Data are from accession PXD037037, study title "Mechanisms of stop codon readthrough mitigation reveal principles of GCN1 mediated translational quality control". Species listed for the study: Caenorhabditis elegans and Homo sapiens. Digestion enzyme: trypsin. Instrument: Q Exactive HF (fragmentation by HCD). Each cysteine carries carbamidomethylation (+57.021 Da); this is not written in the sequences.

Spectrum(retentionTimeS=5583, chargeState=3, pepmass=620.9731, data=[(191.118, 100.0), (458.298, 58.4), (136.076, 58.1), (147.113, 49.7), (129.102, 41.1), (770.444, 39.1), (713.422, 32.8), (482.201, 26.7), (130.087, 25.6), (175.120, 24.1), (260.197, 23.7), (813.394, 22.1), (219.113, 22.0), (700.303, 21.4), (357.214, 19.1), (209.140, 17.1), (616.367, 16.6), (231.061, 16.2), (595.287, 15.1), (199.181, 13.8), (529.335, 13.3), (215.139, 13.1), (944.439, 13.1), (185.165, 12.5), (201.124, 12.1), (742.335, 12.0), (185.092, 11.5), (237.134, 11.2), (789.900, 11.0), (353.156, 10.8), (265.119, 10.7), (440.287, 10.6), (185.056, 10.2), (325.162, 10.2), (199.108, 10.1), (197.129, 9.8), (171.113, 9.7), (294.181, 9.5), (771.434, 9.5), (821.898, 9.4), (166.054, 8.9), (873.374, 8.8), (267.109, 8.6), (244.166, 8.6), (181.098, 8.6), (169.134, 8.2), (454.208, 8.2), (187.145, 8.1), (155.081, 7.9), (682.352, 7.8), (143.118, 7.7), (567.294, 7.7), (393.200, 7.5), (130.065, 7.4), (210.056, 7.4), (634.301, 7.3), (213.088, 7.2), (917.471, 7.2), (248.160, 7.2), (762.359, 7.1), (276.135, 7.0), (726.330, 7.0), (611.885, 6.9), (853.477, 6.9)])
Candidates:
1) AFGSAHEIMM(+15.99)GPSAPTLK: almost certain, 98%
Calculated mass: 1859.8910 Da | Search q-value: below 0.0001 | Neutral mass: 1859.897 Da | Order not fixed by the main ion series: A1-F2, S4-E7, P15-T16
Peak annotations:
| m/z | ion |
|---|---|
| 129.102 | y1-H2O+ |
| 130.087 | y1-NH3+ |
| 147.113 | y1+ |
| 155.081 | internal GP |
| 171.113 | internal PT-CO |
| 181.098 | internal PT-H2O |
| 185.092 | internal PS |
| 187.145 | internal TL-CO |
| 191.118 | a2+ |
| 197.129 | internal TL-H2O |
| 199.108 | internal PT |
| 215.139 | internal TL |
| 219.113 | b2+ |
| 260.197 | y2+ |
| 267.109 | internal HE |
| 276.135 | b3+ |
| 353.156 | internal GSAH |
| 357.214 | y7++ |
| 440.287 | y4-H2O+ |
| 458.298 | y4+ |
| 529.335 | y5+ |
| 616.367 | y6+ |
| 700.303 | b7+ |
| 713.422 | y7+ |
| 770.444 | y8+ |
| 789.900 | y16-CH4SO++ |
| 813.394 | b8+ |
| 821.898 | y16++ |
| 853.477 | y9-CH4SO+ |
| 917.471 | y9+ |
| 944.439 | b9+ |